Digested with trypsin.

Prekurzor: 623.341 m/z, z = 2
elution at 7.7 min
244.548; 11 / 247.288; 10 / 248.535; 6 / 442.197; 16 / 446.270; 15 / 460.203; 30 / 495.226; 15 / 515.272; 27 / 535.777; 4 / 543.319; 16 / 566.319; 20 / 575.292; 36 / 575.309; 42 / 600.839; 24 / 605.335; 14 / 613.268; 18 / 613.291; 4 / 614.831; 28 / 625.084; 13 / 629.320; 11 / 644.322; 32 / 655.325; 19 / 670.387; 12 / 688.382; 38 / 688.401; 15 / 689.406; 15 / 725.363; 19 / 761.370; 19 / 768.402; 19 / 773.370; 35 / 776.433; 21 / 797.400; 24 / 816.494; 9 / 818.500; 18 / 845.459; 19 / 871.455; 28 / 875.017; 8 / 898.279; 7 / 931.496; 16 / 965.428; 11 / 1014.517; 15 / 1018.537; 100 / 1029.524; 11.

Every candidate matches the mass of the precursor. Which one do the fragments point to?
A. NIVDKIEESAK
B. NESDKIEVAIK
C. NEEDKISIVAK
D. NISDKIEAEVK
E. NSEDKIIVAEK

Option D.

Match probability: 99%
Ions assigned: y(4) 446.270; y(5) 575.309; y(6) 688.382; y(7) 816.494; y(8) 931.496; y(9) 1018.537; y(10)^2+ 566.319; b(8) 871.455; y(6)-18 670.387; p-17^2+ 614.831